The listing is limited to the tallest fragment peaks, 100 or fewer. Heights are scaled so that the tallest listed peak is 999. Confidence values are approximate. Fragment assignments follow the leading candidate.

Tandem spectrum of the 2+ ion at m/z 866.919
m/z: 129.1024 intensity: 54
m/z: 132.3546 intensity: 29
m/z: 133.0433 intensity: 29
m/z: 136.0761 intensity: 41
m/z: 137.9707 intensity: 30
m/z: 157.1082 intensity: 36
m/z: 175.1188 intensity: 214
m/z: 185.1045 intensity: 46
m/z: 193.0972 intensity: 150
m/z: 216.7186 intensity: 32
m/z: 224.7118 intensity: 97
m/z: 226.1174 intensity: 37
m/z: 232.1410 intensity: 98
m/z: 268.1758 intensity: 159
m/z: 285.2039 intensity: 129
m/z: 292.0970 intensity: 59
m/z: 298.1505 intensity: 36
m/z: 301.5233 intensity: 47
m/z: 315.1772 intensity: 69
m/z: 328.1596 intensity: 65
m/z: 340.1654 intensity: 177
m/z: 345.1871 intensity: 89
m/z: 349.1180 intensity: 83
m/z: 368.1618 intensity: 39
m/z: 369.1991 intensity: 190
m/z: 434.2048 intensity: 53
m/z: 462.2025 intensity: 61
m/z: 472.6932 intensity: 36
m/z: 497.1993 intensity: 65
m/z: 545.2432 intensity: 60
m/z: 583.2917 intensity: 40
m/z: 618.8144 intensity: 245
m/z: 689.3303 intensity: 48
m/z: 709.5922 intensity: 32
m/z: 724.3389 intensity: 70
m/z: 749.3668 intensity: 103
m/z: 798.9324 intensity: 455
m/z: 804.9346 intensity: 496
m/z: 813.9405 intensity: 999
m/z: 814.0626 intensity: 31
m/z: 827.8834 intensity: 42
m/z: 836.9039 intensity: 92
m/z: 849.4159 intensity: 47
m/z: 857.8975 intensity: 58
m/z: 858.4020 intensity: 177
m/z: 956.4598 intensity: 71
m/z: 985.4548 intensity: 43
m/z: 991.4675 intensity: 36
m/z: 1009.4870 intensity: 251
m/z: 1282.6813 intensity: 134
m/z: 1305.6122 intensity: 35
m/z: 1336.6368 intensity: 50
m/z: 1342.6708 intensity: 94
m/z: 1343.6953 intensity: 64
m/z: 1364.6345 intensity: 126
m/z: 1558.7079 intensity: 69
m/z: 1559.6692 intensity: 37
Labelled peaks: imm. Y at 136.08; y1-18 at 157.11; y1 at 175.12; a1 at 193.10; y2 at 232.14; a2 at 340.17; b2 at 368.16; y3 at 369.20; b3 at 497.20; y10(2+) at 583.29; y11(2+) at 618.81; b5 at 724.34; y7 at 749.37; prec-18(2+) at 857.90; prec-17(2+) at 858.40; y9-18 at 991.47; y9 at 1009.49; a11 at 1336.64; b11 at 1364.63; b13 at 1558.71
Ranking:
#1 (+57.02)-YFEARPYPPGEHGR: 70%
#2 anything else: 30%
Measured neutral mass: 1731.823 Da

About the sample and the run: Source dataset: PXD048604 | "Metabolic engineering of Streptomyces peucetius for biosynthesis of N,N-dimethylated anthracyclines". This sample is of Streptomyces peucetius subsp. caesius origin. The peptides come from proteins digested with trypsin. Spectra were acquired by HCD fragmentation; the instrument was Q Exactive HF.